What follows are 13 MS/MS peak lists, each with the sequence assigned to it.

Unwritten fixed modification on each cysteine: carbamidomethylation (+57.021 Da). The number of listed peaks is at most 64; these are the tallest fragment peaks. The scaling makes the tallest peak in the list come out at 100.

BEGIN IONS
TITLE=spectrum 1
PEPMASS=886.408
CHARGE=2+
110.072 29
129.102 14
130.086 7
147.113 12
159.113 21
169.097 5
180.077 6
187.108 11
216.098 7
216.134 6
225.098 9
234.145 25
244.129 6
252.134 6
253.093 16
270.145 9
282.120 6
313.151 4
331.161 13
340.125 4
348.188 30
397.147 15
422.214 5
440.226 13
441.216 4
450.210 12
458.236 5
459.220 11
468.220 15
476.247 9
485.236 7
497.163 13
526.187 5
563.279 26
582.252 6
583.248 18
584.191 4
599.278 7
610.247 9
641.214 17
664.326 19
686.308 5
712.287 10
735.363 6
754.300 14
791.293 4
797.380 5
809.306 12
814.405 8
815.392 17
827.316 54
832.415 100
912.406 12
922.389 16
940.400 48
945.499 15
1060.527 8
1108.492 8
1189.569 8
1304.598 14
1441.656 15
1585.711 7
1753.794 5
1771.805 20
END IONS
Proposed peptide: SVGSHDEDIPATSQNSK (0.99)
Bond coverage: 15 of 16
Fragment matches: 110.072: imm H | 129.102: y1-18 | 130.086: y1-17 | 147.113: y1 | 159.113: a2 | 169.097: b2-18 | 187.108: b2 | 216.098: int SQ | 216.134: a3 | 225.098: int SH | 234.145: y2 | 244.129: b3 | 252.134: int PAT-18 | 253.093: int HD | 270.145: int PAT | 282.120: int GSH | 313.151: b4-18 | 331.161: b4 | 340.125: int SHD | 348.188: y3 | 397.147: int GSHD | 440.226: a5 | 450.210: b5-18 | 458.236: y4-18 | 459.220: y4-17 | 468.220: b5 | 476.247: y4 | 485.236: int PATSQ | 497.163: int HDED | 563.279: y5 | 583.248: b6 | 599.278: int PATSQN | 664.326: y6 | 712.287: b7 | 735.363: y7 | 809.306: b8-18 | 814.405: y8-18 | 815.392: y8-17 | 827.316: b8 | 832.415: y8 | 912.406: a9 | 922.389: b9-18 | 940.400: b9 | 945.499: y9 | 1060.527: y10 | 1108.492: b11 | 1189.569: y11 | 1304.598: y12 | 1441.656: y13 | 1585.711: y15 | 1771.805: parent

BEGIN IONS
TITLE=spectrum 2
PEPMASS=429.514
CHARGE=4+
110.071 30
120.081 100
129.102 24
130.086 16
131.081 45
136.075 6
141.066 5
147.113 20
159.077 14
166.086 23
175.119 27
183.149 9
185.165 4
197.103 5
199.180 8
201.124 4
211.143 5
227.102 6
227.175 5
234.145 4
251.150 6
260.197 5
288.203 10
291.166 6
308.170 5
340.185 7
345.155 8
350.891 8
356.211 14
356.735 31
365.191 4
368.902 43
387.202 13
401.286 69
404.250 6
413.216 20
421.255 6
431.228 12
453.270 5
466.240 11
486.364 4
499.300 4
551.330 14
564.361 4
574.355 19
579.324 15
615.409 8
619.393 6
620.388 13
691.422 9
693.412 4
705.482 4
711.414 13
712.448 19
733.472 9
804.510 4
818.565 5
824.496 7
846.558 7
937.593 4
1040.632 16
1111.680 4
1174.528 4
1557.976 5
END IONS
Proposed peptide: SAGRPPLVILHGLLGSK (0.99)
Bond coverage: 8 of 16
Fragment matches: 110.071: imm H | 129.102: y1-18 | 130.086: y1-17 | 131.081: a2 | 141.066: b2-18 | 147.113: y1 | 159.077: b2 | 234.145: y2 | 291.166: y3 | 308.170: int LHG | 356.211: y7^2+ | 404.250: y4 | 421.255: int ILHG | 574.355: y6 | 711.414: y7 | 824.496: y8

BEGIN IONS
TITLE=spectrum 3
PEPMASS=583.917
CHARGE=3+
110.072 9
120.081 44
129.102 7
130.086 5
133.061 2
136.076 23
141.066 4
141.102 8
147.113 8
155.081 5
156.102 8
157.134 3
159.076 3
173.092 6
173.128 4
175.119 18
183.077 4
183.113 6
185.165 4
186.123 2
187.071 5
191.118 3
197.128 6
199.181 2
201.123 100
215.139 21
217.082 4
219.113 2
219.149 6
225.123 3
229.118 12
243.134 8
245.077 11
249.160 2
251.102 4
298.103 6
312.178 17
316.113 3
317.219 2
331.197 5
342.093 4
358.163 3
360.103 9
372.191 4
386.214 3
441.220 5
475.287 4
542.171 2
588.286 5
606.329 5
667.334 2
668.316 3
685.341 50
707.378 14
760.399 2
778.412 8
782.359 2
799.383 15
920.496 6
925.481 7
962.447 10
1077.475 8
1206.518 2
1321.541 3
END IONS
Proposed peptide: DIEADEDYNPFEHR (0.99)
Bond coverage: 12 of 13
Fragment matches: 110.072: imm H | 120.081: imm F | 136.076: imm Y | 159.076: int AD-28 | 175.119: y1 | 187.071: int AD | 201.123: a2 | 215.139: int IE-28 | 217.082: int DE-28 | 225.123: int IE-18 | 229.118: b2 | 243.134: int IE | 245.077: int DE | 298.103: int EAD-18 | 312.178: y2 | 316.113: int EAD | 342.093: int DED-18 | 358.163: b3 | 360.103: int DED | 441.220: y3 | 588.286: y4 | 667.334: y5-18 | 668.316: y5-17 | 685.341: y5 | 782.359: y6-17 | 799.383: y6 | 962.447: y7 | 1077.475: y8 | 1206.518: y9 | 1321.541: y10

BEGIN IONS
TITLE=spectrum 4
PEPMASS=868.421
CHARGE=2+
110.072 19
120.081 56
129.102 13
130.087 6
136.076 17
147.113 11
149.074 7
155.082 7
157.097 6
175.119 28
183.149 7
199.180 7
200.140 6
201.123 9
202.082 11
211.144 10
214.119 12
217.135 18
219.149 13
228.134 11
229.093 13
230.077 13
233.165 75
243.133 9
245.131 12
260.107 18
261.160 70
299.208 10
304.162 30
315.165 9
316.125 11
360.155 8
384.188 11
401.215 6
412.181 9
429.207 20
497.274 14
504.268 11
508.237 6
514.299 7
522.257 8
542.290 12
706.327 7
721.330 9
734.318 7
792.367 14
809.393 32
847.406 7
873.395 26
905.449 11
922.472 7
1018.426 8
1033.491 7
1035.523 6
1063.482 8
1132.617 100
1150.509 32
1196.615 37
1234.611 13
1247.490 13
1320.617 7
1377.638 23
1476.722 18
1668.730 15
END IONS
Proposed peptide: MQLESLELAGCTLDR (0.90)
Bond coverage: 6 of 14
Fragment matches: 175.119: y1 | 260.107: b2 | 721.330: y6 | 792.367: y7 | 905.449: y8 | 1234.611: y11

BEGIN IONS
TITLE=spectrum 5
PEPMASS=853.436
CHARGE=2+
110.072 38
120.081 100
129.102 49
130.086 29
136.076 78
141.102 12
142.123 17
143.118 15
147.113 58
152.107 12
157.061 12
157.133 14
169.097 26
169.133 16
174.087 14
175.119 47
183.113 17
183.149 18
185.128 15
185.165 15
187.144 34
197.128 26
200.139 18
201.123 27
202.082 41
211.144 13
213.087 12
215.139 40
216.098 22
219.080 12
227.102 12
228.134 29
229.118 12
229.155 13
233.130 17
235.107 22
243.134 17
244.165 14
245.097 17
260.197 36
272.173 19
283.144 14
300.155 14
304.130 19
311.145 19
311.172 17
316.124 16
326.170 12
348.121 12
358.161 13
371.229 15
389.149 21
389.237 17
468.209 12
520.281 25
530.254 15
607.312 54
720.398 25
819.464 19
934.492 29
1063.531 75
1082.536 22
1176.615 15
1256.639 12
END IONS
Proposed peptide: LTNSNIEDVLSMELK (0.99)
Bond coverage: 11 of 14
Fragment matches: 129.102: y1-18 | 130.086: y1-17 | 147.113: y1 | 187.144: a2 | 197.128: b2-18 | 215.139: b2 | 260.197: y2 | 311.172: b3-18 | 316.124: int NSN | 348.121: int SME | 358.161: int IED | 371.229: y3-18 | 389.237: y3 | 520.281: y4 | 530.254: b5 | 607.312: y5 | 720.398: y6 | 819.464: y7 | 934.492: y8 | 1063.531: y9 | 1082.536: b10-17 | 1176.615: y10

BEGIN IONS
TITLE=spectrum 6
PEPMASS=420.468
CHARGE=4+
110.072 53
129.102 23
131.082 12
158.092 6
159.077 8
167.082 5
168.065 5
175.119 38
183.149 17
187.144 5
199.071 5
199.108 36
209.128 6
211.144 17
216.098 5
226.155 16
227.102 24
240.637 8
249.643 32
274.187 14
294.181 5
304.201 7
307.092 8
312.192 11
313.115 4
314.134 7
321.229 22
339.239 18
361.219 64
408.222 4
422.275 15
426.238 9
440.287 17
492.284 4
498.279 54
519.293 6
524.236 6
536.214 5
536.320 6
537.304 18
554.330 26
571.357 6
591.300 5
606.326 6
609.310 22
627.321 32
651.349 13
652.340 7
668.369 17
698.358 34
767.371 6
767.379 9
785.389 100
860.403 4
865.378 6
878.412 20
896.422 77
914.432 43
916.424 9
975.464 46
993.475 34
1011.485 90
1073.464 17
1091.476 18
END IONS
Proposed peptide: KPLTNNPESAEHSVR (0.99)
Bond coverage: 13 of 14
Protein's organism: Spodoptera frugiperda
Fragment matches: 110.072: imm H | 131.082: int SA-28 | 158.092: y1-17 | 159.077: int SA | 175.119: y1 | 183.149: int PL-28 | 199.108: int PE-28 | 209.128: b2-17 | 211.144: int PL | 216.098: int TN | 226.155: b2 | 227.102: int PE | 240.637: y4-18^2+ | 249.643: y4^2+ | 274.187: y2 | 294.181: int PLT-18 | 312.192: int PLT | 314.134: int PES | 321.229: b3-18 | 339.239: b3 | 361.219: y3 | 422.275: b4-18 | 426.238: int PLTN | 440.287: b4 | 498.279: y4 | 536.320: b5-18 | 537.304: b5-17 | 554.330: b5 | 609.310: y5-18 | 627.321: y5 | 651.349: b6-17 | 668.369: b6 | 698.358: y6 | 767.371: y14-17^2+ | 767.379: y7-18 | 785.389: y7 | 896.422: y8-18 | 914.432: y8 | 993.475: y9-18 | 1011.485: y9

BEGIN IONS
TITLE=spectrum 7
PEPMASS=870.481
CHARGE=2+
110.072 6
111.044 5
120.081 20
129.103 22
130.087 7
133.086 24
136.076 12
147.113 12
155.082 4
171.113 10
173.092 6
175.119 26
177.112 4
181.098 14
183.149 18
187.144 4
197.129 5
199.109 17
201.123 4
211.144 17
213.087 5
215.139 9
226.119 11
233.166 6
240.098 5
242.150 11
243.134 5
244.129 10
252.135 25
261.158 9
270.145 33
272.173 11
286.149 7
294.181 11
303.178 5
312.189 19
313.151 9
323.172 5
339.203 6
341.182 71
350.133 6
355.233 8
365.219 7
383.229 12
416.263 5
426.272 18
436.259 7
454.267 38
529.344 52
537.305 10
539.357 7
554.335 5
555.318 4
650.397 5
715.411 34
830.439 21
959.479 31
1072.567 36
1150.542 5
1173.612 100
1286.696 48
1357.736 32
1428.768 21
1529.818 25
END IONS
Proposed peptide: IPTAAITLEDADLLQR (0.99)
Bond coverage: 13 of 15
Fragment matches: 155.082: int TA-18 | 171.113: int PT-28 | 173.092: int TA | 175.119: y1 | 181.098: int PT-18 | 183.149: a2 | 187.144: int IT-28 | 197.129: int IT-18 | 199.109: int PT | 211.144: b2 | 215.139: int IT | 226.119: int TAA-18 | 242.150: int LQ | 243.134: int LE | 244.129: int TAA | 252.135: int PTA-18 | 270.145: int PTA | 286.149: y2-17 | 294.181: b3-18 | 303.178: y2 | 312.189: b3 | 341.182: int PTAA | 355.233: a4 | 365.219: b4-18 | 383.229: b4 | 416.263: y3 | 426.272: a5 | 436.259: b5-18 | 454.267: b5 | 529.344: y4 | 555.318: int PTAAIT | 715.411: y6 | 830.439: y7 | 959.479: y8 | 1072.567: y9 | 1173.612: y10 | 1286.696: y11 | 1357.736: y12 | 1428.768: y13 | 1529.818: y14

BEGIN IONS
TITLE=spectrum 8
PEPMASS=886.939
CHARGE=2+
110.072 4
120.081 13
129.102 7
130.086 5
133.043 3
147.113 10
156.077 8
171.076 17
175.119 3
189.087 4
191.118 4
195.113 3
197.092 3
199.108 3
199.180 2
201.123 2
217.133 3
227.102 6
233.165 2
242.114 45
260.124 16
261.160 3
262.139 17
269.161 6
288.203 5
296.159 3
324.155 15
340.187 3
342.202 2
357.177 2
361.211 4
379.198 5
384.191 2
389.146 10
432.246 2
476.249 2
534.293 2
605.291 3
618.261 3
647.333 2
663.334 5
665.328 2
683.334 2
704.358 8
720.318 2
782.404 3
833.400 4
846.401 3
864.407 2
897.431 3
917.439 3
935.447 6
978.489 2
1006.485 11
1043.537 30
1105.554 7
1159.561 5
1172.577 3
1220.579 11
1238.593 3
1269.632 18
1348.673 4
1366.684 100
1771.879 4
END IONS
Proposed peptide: STAFPPEPLEGGSAAVDK (0.99)
Bond coverage: 13 of 17
Fragment matches: 120.081: imm F | 129.102: y1-18 | 130.086: y1-17 | 147.113: y1 | 171.076: b2-18 | 189.087: b2 | 195.113: int PP | 199.108: int PE-28 | 227.102: int PE | 242.114: b3-18 | 260.124: b3 | 262.139: y2 | 324.155: int PPE | 340.187: int EPL | 357.177: int LEGG | 361.211: y3 | 432.246: y4 | 534.293: int PPEPL | 647.333: y7 | 663.334: int PPEPLE | 704.358: y8 | 833.400: y9 | 1043.537: y11 | 1172.577: y12 | 1269.632: y13 | 1348.673: y14-18 | 1366.684: y14

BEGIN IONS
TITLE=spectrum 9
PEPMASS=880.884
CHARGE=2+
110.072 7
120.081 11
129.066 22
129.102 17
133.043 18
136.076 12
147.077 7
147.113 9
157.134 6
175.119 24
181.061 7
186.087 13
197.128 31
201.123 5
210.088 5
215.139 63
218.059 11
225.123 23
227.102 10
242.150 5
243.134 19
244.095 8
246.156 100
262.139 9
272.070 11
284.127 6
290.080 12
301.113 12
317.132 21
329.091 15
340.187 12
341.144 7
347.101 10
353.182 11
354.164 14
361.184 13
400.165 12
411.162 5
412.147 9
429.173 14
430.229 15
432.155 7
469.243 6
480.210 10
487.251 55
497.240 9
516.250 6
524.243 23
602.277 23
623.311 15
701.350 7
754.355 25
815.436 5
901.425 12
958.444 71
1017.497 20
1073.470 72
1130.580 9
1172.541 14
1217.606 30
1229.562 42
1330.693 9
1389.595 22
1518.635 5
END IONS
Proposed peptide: EIECGVDGFMVYDAR (0.99)
Bond coverage: 13 of 14
Fragment matches: 120.081: imm F | 133.043: imm C(cam) | 136.076: imm Y | 175.119: y1 | 215.139: a2 | 218.059: int CG | 225.123: b2-18 | 243.134: b2 | 246.156: y2 | 272.070: int EC-18 | 290.080: int EC | 329.091: int ECG-18 | 347.101: int ECG | 354.164: b3-18 | 361.184: y3 | 432.155: int CGVD | 524.243: y4 | 623.311: y5 | 754.355: y6 | 901.425: y7 | 958.444: y8 | 1073.470: y9 | 1172.541: y10 | 1229.562: y11 | 1389.595: y12 | 1518.635: y13

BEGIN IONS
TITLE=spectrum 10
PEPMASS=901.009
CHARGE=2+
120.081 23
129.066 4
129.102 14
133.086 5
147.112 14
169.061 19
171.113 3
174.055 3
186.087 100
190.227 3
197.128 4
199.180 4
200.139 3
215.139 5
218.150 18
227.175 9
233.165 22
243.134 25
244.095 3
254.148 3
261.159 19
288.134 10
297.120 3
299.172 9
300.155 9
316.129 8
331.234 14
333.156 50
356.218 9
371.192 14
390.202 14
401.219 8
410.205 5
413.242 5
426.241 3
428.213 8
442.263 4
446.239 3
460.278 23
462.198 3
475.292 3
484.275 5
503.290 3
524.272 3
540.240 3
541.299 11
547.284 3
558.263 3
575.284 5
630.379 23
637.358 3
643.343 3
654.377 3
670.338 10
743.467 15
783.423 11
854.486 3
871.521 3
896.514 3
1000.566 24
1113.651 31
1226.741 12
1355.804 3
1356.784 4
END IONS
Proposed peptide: GQFLEIIEQLGIEIAK (0.99)
Bond coverage: 13 of 15
Fragment matches: 120.081: imm F | 129.102: y1-18 | 147.112: y1 | 169.061: b2-17 | 171.113: int LG | 186.087: b2 | 199.180: int II-28 | 200.139: y2-18 | 215.139: int LE-28 | 218.150: y2 | 227.175: int II | 233.165: int FL-28 | 243.134: int LE | 261.159: int FL | 299.172: int QLG | 300.155: int GIE | 316.129: b3-17 | 331.234: y3 | 333.156: b3 | 356.218: int LEI | 371.192: int IEQ | 390.202: int FLE | 413.242: int LGIE | 428.213: int EQLG | 442.263: y4-18 | 446.239: b4 | 460.278: y4 | 484.275: int IIEQ | 503.290: int FLEI | 547.284: a5 | 575.284: b5 | 630.379: y6 | 743.467: y7 | 871.521: y8 | 1000.566: y9 | 1113.651: y10 | 1226.741: y11

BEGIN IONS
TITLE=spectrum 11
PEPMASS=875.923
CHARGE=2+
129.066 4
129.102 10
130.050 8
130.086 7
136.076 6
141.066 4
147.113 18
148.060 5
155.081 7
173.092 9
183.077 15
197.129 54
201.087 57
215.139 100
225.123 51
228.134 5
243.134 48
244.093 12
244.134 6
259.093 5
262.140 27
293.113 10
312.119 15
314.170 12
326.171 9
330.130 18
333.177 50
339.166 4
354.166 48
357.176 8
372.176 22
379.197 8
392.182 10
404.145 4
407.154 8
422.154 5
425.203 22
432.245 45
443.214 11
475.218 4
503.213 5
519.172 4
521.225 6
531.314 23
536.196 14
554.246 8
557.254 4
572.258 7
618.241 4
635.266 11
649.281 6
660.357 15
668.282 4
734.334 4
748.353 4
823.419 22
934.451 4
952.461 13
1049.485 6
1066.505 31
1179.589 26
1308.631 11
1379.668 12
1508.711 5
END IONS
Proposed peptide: ELEAELNEYEVVADK (0.99)
Bond coverage: 13 of 14
Fragment matches: 129.102: y1-18 | 130.086: y1-17 | 136.076: imm Y | 147.113: y1 | 173.092: int EA-28 | 183.077: int EA-18 | 201.087: int EA | 215.139: a2 | 225.123: b2-18 | 228.134: int LN | 243.134: b2 | 244.093: int NE | 262.140: y2 | 293.113: int EY | 312.119: int EAE-18 | 314.170: int LEA | 330.130: int EAE | 333.177: y3 | 339.166: int ELN-18 | 354.166: b3-18 | 357.176: int ELN | 372.176: b3 | 392.182: int YEV | 404.145: int EYE-18 | 407.154: int NEY | 422.154: int EYE | 425.203: b4-18 | 432.245: y4 | 443.214: b4 | 521.225: int EYEV | 531.314: y5 | 536.196: int NEYE | 554.246: b5-18 | 572.258: b5 | 660.357: y6 | 823.419: y7 | 934.451: y8-18 | 952.461: y8 | 1049.485: y9-17 | 1066.505: y9 | 1179.589: y10 | 1308.631: y11 | 1379.668: y12 | 1508.711: y13

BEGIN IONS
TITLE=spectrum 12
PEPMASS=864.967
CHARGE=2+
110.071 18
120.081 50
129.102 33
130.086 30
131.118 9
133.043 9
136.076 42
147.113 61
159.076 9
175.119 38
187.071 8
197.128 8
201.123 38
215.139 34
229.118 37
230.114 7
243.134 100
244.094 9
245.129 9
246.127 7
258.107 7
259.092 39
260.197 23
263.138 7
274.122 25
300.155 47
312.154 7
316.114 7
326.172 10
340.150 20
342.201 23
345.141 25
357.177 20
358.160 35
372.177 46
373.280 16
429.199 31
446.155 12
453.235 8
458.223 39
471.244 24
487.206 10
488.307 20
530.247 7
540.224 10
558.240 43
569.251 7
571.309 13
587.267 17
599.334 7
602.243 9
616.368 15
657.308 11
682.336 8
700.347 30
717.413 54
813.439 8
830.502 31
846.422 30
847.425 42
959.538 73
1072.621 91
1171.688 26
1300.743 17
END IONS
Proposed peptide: ADLEEVIELTQDLIK (0.99)
Bond coverage: 13 of 14
Protein's organism: Spodoptera frugiperda
Fragment matches: 129.102: y1-18 | 130.086: y1-17 | 147.113: y1 | 159.076: a2 | 187.071: b2 | 260.197: y2 | 300.155: b3 | 340.150: int DLE-18 | 342.201: int EVI | 345.141: int TQD | 357.177: int QDL | 358.160: int DLE | 372.177: int LEE | 373.280: y3 | 429.199: b4 | 458.223: int LTQD | 471.244: int LEEV | 487.206: int DLEE | 488.307: y4 | 530.247: a5 | 540.224: b5-18 | 558.240: b5 | 599.334: y5-17 | 616.368: y5 | 657.308: b6 | 717.413: y6 | 830.502: y7 | 959.538: y8 | 1072.621: y9 | 1171.688: y10 | 1300.743: y11

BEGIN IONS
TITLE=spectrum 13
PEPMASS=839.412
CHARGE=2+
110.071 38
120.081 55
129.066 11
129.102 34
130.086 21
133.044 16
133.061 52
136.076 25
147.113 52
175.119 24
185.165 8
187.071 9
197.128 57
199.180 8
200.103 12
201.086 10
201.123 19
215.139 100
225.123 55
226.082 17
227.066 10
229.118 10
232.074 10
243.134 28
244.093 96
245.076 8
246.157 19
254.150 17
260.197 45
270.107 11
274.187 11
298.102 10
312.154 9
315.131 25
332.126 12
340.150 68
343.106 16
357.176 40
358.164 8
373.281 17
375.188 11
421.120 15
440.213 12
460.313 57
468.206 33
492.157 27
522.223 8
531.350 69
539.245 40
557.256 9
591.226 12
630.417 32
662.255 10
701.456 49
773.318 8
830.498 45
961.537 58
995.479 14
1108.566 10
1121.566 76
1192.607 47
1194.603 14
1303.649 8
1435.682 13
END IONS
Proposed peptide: ELDQACMEAVASLLK (0.99)
Bond coverage: 13 of 14
Fragment matches: 129.102: y1-18 | 130.086: y1-17 | 133.044: imm C(cam) | 147.113: y1 | 200.103: int QA | 201.086: int EA | 201.123: int SL | 215.139: a2 | 225.123: b2-18 | 229.118: int LD | 232.074: int AC | 243.134: b2 | 244.093: int DQ | 260.197: y2 | 315.131: int DQA | 332.126: int MEA | 340.150: b3-18 | 357.176: int LDQ | 358.164: b3 | 373.281: y3 | 421.120: int CME | 460.313: y4 | 468.206: b4-18 | 492.157: int ACME | 531.350: y5 | 539.245: b5-18 | 557.256: b5 | 630.417: y6 | 701.456: y7 | 830.498: y8 | 961.537: y9 | 1121.566: y10 | 1192.607: y11 | 1303.649: y12-17 | 1435.682: y13

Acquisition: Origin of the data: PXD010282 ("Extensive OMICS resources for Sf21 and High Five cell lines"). The study's record names Spodoptera frugiperda and Trichoplusia ni. The peptides come from proteins digested with trypsin. Fragment peaks have been charge-reduced to 1+ wherever their charge could be determined.